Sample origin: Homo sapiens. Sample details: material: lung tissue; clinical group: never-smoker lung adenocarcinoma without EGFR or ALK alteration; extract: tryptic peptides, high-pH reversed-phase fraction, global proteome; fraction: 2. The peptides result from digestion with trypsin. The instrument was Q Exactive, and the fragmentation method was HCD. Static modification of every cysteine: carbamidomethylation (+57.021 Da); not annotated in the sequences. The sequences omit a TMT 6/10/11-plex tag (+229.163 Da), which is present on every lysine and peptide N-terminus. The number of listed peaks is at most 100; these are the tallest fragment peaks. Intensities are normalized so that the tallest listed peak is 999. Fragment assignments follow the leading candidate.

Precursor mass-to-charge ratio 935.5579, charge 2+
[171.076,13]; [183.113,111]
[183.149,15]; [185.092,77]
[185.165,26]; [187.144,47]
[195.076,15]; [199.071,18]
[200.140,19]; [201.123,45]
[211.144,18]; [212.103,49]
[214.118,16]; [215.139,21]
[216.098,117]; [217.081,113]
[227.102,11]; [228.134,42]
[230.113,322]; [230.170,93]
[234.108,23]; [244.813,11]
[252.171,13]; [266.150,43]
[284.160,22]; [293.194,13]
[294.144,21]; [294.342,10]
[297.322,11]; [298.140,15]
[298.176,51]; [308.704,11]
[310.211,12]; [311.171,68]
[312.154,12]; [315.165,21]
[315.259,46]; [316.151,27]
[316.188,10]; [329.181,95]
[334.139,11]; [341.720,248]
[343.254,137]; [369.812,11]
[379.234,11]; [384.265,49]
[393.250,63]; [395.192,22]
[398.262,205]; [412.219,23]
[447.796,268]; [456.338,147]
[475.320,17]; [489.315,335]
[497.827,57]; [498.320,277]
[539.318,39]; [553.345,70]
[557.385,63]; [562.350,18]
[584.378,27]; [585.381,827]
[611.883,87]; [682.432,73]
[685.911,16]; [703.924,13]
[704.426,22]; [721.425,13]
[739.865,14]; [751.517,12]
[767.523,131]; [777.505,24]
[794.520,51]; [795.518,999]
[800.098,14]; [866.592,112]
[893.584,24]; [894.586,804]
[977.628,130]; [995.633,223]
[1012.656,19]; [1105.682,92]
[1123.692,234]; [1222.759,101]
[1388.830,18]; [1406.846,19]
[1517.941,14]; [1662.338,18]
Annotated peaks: 183.113 is internal VT-H2O, 183.149 is internal PL-CO, 187.144 is internal TL-CO, 200.140 is internal QV-CO, 201.123 is internal VT, 211.144 is internal PL, 212.103 is internal TQ-H2O, 214.118 is internal VN, 215.139 is internal TL, 216.098 is y2-H2O, 217.081 is y2-NH3, 227.102 is internal EP, 228.134 is internal QV, 230.113 is internal TQ, 230.170 is cleaved tag, 234.108 is y2, 298.176 is internal TTL-H2O, 310.211 is internal PLV, 311.171 is internal VTQ-H2O, 315.165 is y3-H2O, 315.259 is a1, 316.151 is y3-NH3, 316.188 is internal TTL, 329.181 is internal VTQ, 343.254 is b1, 456.338 is b2, 539.318 is internal PLVTQ, 557.385 is a3, 585.381 is b3, 682.432 is b4, 767.523 is a5, 777.505 is b5-H2O, 795.518 is b5, 866.592 is a6, 894.586 is b6, 977.628 is b7-H2O, 995.633 is b7, 1105.682 is b8-H2O, 1123.692 is b8, 1222.759 is b9, 1406.846 is b11-H2O
Peptide matches:
#1 LLEPLVTQVTTLVNT (99%)
Formula: C82[13C]4H149N18[15N]O26